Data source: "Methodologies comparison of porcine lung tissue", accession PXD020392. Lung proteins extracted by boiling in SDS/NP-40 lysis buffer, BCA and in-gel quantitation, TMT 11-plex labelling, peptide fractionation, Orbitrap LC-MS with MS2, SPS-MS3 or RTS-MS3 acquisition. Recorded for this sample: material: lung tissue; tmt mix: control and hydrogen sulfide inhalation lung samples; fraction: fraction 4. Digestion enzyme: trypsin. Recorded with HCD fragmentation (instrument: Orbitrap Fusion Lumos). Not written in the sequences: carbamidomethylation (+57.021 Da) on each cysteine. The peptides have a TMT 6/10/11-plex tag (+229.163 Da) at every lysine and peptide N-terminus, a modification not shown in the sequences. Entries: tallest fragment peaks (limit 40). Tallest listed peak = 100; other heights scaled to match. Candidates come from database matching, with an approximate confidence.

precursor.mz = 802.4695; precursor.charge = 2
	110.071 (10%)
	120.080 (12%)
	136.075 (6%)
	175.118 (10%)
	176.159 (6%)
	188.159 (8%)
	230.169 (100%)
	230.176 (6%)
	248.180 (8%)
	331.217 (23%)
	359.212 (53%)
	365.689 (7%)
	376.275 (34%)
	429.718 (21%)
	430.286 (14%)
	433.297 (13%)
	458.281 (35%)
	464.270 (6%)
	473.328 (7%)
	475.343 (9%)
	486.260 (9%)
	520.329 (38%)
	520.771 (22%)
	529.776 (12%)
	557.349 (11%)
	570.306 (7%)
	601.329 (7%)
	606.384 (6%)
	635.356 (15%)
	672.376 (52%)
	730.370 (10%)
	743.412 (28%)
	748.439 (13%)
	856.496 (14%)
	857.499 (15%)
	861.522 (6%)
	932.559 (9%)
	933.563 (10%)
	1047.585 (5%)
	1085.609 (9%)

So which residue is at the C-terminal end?
Lysine (K).

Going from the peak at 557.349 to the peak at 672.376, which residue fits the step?
The gap is 115.027, which matches aspartate (D), residue mass 115.027.

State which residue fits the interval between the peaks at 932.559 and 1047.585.
The interval measures 115.026 and matches aspartate (D), residue mass 115.027.

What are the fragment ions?
- y1+, 376.275
- y2+, 433.297
- y3+, 520.329
- y4+, 635.356
- y5+, 748.439
- y6+, 861.522
- y7+, 932.559
- y8+, 1047.585
- b1+, 359.212
- b2+, 458.281
- b3+, 557.349
- b4+, 672.376
- b5+, 743.412
- b6+, 856.496
- a1+, 331.217
- a2+, 430.286
- whole tag, 230.169
- b6+ iso1, 857.499
- y7+ iso1, 933.563

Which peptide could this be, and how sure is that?
#1 EVVDAIIDSGK (prob. 99%)

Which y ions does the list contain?
y1, y2, y3, y4, y5, y6, y7 and y8.